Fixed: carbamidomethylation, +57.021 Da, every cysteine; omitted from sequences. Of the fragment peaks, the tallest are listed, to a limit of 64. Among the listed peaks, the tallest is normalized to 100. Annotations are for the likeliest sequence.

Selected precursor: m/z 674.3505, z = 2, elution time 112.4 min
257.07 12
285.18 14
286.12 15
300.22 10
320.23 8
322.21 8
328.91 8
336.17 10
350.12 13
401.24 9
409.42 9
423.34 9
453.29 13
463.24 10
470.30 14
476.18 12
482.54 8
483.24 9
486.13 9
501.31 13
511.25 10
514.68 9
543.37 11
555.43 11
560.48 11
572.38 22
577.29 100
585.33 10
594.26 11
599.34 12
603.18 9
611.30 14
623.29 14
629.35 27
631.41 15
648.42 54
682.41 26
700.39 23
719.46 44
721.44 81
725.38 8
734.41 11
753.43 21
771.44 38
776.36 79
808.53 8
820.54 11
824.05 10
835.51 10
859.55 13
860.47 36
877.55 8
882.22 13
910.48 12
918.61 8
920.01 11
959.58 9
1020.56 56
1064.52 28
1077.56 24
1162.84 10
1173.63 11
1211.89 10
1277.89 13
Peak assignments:
300.22 → a5+
322.21 → y2+
463.24 → y4-NH3+
572.38 → b7+
577.29 → y5+
611.30 → b8-H2O+
629.35 → b8+
631.41 → y6-NH3+
648.42 → y6+
682.41 → b9-H2O+
700.39 → b9+
719.46 → y7+
753.43 → b10-H2O+
771.44 → b10+
776.36 → y8+
1020.56 → y10+
1077.56 → y11+
1173.63 → b14+
Suggested sequence: AAGAGPFGAAPASFR
How sure: almost certain
Alternatives: -
Calculated monoisotopic mass: 1346.6731 Da | Mass error: +9.9 ppm | Share of listed intensity explained: 49% | Source protein: Parkin co-regulated family protein (CGC20_26190, A0A3S7WZF1) | Order not fixed by the main ion series: A1-A4, P6-F7, P11-S13

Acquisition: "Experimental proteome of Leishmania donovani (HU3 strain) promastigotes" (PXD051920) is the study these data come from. The origin of the sample is Leishmania donovani. Conditions of this sample: strain: HU3; material: promastigote cells; time: mid-logarithmic growth phase; medium: RPMI with 10% fetal bovine serum and hemin. The protease here was trypsin. The measurements were made on LTQ Orbitrap Velos. Fragment m/z values are accurate only to about 0.5.